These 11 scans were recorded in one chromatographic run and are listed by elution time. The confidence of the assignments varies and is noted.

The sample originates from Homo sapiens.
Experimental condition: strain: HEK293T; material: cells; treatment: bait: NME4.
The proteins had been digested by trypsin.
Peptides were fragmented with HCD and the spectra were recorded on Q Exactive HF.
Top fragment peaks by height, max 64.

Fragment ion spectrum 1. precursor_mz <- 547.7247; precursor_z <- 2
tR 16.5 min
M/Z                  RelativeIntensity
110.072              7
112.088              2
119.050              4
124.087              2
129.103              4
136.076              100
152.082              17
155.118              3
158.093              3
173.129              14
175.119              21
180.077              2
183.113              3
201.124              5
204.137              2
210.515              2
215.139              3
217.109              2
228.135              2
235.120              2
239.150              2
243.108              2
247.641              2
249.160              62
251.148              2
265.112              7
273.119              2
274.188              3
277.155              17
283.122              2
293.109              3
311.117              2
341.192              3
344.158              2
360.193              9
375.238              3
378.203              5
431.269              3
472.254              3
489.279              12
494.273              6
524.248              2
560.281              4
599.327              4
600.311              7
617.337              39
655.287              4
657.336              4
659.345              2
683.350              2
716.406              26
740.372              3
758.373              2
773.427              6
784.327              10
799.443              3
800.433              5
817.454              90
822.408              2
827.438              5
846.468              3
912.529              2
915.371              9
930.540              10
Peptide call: (ac)-HMEMYADR (leaning)
Annotated peaks: 110.072 [H immonium] | 112.088 [R-17 immonium] | 136.076 [Y immonium] | 152.082 [a1] | 158.093 [y1-17] | 175.119 [y1] | 180.077 [b1] | 273.119 [y2-17] | 283.122 [a2] | 293.109 [b2-18] | 311.117 [b2] | 344.158 [y3-17] | 524.248 [y4] | 655.287 [y5] | 784.327 [y6] | 915.371 [y7]

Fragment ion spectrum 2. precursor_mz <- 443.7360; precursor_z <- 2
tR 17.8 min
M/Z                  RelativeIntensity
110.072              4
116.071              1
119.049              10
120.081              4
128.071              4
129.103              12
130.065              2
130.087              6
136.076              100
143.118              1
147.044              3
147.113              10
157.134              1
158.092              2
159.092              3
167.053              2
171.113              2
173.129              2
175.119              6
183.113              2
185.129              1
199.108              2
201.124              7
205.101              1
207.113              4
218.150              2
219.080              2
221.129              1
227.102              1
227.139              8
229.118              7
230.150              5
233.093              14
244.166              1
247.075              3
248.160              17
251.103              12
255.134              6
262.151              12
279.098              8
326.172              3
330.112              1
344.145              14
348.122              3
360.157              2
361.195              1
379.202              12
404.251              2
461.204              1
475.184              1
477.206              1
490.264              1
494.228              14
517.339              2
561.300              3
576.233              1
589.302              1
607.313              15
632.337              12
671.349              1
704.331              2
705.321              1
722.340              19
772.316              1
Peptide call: (+26)-VEAALDSR (fairly confident)
Annotated peaks: 158.092 [y1-17] | 175.119 [y1] | 227.139 [a2] | 255.134 [b2] | 262.151 [y2] | 326.172 [b3] | 360.157 [y3-17] | 379.202 [b4-18] | 490.264 [y4] | 561.300 [y5] | 607.313 [b6-18] | 632.337 [y6]

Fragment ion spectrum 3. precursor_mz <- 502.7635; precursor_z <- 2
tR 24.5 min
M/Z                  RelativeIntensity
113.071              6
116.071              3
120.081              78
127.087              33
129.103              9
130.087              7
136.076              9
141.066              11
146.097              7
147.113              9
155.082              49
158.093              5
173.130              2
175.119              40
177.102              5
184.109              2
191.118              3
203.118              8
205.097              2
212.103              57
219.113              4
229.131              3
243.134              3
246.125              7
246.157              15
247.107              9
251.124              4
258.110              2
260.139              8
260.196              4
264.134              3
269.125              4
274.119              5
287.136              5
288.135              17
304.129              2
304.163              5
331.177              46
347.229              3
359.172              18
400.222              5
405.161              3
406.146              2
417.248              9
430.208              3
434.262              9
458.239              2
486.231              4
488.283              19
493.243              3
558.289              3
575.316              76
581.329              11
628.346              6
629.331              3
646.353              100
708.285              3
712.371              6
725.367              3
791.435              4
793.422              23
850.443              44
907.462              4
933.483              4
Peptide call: (+26)-AGGFASALER (fairly confident)
Annotated peaks: 120.081 [F immonium] | 127.087 [a2] | 155.082 [b2] | 158.093 [y1-17] | 175.119 [y1] | 177.102 [internal GF-28] | 184.109 [a3] | 191.118 [internal FA-28] | 205.097 [internal GF] | 212.103 [b3] | 219.113 [internal FA] | 243.134 [internal LE] | 287.136 [y2-17] | 304.163 [y2] | 331.177 [a4] | 359.172 [b4] | 400.222 [y3-17] | 417.248 [y3] | 430.208 [b5] | 488.283 [y4] | 558.289 [y5-17] | 575.316 [y5] | 628.346 [y6-18] | 629.331 [y6-17] | 646.353 [y6] | 793.422 [y7] | 850.443 [y8] | 907.462 [y9]

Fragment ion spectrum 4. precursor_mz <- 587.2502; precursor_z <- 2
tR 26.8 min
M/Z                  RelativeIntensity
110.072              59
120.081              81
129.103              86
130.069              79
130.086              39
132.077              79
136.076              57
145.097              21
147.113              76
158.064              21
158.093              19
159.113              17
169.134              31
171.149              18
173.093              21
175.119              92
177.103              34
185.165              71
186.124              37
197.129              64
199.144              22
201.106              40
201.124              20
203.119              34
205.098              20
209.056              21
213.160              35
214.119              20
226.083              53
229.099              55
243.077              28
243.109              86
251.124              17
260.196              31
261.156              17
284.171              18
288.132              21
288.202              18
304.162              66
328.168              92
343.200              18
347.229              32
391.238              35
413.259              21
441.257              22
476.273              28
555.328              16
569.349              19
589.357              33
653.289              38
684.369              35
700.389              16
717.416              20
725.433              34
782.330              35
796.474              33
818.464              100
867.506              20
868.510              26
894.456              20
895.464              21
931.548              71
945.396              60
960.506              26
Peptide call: (+26)-MAYEYADER (fairly confident)
Annotated peaks: 130.069 [a1] | 136.076 [Y immonium] | 158.064 [b1] | 158.093 [y1-17] | 175.119 [y1] | 201.106 [a2] | 229.099 [b2] | 304.162 [y2] | 653.289 [y5] | 782.330 [y6] | 945.396 [y7]

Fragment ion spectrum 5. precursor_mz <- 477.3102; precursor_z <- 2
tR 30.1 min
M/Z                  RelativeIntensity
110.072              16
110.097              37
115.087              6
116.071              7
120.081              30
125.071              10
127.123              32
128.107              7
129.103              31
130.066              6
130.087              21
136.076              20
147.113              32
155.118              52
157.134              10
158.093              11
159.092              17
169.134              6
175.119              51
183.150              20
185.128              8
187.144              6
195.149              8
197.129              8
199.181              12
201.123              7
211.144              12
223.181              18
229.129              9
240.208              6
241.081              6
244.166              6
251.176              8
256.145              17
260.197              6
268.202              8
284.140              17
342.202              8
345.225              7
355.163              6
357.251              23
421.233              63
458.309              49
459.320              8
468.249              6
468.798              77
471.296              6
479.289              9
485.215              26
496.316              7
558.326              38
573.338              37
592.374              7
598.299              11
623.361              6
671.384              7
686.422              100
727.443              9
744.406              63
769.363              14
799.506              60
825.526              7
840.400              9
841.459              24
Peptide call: (+26)-KLLDIVAR (fairly confident)
Annotated peaks: 127.123 [a1] | 155.118 [b1] | 158.093 [y1-17] | 175.119 [y1] | 229.129 [y2-17] | 240.208 [a2] | 251.176 [b2-17] | 268.202 [b2] | 342.202 [internal LLD] | 345.225 [y3] | 458.309 [y4] | 468.798 [prec-17^2] | 479.289 [b4-17] | 496.316 [b4] | 573.338 [y5] | 592.374 [b5-17] | 686.422 [y6] | 799.506 [y7]

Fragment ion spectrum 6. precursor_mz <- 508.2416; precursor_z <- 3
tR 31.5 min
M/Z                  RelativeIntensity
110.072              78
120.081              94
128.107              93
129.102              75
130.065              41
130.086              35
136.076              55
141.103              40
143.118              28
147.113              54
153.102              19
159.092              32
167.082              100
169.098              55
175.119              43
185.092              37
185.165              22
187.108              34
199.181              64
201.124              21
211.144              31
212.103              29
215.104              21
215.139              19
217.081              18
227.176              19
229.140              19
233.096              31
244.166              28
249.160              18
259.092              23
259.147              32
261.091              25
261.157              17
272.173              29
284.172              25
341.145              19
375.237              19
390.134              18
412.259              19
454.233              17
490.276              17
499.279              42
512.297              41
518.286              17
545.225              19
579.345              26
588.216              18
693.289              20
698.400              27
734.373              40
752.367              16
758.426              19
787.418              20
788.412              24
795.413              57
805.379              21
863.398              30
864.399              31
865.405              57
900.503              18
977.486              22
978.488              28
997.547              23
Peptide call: (ac)-LMEEIMSEKENK (fairly confident)
Annotated peaks: 128.107 [a1] | 129.102 [y1-18] | 130.086 [y1-17] | 147.113 [y1] | 259.147 [a2] | 261.157 [y2] | 518.286 [y4] | 545.225 [b4] | 734.373 [y6] | 865.405 [y7] | 978.488 [y8]

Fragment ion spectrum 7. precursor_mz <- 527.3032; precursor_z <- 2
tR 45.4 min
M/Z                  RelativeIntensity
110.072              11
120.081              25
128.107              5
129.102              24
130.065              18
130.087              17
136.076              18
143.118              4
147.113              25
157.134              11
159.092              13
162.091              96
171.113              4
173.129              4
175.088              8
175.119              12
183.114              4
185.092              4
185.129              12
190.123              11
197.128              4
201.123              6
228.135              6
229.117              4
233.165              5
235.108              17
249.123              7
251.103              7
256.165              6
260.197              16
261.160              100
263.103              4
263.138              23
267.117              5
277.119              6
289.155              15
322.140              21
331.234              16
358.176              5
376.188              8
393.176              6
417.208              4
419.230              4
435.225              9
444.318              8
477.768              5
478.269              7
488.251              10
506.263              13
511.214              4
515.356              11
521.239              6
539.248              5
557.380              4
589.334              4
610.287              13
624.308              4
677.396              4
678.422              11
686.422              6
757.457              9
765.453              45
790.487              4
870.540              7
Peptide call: (+26)-VYSYALALK (fairly confident)
Annotated peaks: 129.102 [y1-18] | 130.087 [y1-17] | 136.076 [Y immonium] | 147.113 [y1] | 256.165 [internal ALA] | 260.197 [y2] | 261.160 [a2] | 289.155 [b2] | 322.140 [internal SYA] | 331.234 [y3] | 358.176 [b3-18] | 376.188 [b3] | 419.230 [internal YALA] | 435.225 [internal SYAL] | 444.318 [y4] | 515.356 [y5] | 521.239 [b4-18] | 539.248 [b4] | 610.287 [b5] | 678.422 [y6] | 765.453 [y7]

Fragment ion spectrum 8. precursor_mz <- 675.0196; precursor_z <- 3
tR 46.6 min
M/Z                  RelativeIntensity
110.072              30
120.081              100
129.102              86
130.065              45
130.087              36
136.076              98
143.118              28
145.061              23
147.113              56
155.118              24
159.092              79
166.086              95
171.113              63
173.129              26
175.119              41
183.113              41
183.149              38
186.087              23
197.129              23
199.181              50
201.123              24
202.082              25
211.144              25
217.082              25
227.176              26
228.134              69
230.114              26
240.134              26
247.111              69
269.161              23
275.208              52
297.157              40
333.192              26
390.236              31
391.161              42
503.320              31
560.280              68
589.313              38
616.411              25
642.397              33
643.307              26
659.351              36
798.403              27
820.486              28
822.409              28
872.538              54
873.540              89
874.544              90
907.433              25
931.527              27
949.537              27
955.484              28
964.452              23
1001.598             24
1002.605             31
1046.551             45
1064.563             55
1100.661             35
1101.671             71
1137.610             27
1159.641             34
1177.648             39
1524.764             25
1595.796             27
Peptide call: none found

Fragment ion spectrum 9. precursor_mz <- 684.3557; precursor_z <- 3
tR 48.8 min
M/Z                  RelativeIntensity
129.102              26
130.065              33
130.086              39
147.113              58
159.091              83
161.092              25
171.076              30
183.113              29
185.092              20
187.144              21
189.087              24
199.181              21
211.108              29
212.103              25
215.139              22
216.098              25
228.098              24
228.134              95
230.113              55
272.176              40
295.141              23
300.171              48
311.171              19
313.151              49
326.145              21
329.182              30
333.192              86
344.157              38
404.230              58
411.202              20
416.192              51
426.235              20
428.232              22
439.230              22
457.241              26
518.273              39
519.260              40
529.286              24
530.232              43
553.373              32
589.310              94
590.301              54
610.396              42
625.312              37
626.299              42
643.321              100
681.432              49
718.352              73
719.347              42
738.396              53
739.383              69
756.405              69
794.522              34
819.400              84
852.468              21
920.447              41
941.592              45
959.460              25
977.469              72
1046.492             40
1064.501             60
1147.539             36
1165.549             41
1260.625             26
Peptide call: VSDQLEMRSYLDVPRNK at M+1 (doubtful); alternatively AGSLQLSSMSAGNSSLRRTK (doubtful)
Annotated peaks, assuming the first: 129.102 [y1-18] | 130.086 [y1-17] | 147.113 [y1] | 719.347 [b12^2] | 959.460 [b8] | 1046.492 [b9]

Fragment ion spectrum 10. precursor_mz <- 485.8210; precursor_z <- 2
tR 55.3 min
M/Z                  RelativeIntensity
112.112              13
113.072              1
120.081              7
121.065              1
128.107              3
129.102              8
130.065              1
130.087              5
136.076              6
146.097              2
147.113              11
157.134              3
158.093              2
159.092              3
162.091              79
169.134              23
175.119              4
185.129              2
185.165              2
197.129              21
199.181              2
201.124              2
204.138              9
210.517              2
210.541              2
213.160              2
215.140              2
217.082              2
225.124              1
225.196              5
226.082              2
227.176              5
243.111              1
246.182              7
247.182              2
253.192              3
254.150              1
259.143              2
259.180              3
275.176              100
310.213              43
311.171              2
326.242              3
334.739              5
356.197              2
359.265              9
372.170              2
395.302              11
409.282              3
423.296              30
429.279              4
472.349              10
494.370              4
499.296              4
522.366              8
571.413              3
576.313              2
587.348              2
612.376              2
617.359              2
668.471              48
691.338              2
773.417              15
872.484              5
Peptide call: (+26)-LYPVLLVK (fairly confident)
Annotated peaks: 112.112 [a1] | 129.102 [y1-18] | 130.087 [y1-17] | 136.076 [Y immonium] | 147.113 [y1] | 246.182 [y2] | 275.176 [a2] | 310.213 [internal PVL] | 326.242 [internal VLL] | 334.739 [y6^2] | 359.265 [y3] | 423.296 [internal PVLL] | 472.349 [y4] | 499.296 [b4] | 522.366 [internal PVLLV] | 571.413 [y5] | 612.376 [b5] | 668.471 [y6]

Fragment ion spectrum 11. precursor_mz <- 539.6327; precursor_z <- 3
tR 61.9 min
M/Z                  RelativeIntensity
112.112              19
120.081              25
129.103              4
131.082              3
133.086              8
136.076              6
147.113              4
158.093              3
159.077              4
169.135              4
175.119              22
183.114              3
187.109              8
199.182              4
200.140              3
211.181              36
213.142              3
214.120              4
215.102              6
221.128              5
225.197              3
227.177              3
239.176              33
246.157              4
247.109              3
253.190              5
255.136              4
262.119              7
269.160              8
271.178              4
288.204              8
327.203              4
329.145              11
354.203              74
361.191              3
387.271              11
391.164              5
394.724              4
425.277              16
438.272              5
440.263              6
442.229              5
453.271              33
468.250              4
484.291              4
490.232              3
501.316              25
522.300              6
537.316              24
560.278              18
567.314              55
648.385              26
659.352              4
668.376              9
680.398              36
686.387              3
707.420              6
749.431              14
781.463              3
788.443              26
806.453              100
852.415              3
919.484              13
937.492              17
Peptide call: (+26)-VLDVNLMGTFNVIR (fairly confident)
Annotated peaks: 120.081 [F immonium] | 131.082 [internal GT-28] | 158.093 [y1-17] | 159.077 [internal GT] | 175.119 [y1] | 187.109 [internal DV-28] | 211.181 [a2] | 214.120 [internal VN] | 215.102 [internal DV] | 239.176 [b2] | 262.119 [internal FN] | 271.178 [y2-17] | 288.204 [y2] | 327.203 [internal VNL] | 329.145 [internal DVN] | 354.203 [b3] | 387.271 [y3] | 394.724 [y7-18^2] | 425.277 [a4] | 442.229 [internal LDVN] | 453.271 [b4] | 484.291 [y4-17] | 501.316 [y4] | 567.314 [b5] | 648.385 [y5] | 680.398 [b6] | 749.431 [y6] | 788.443 [y7-18] | 806.453 [y7] | 919.484 [y8-18] | 937.492 [y8]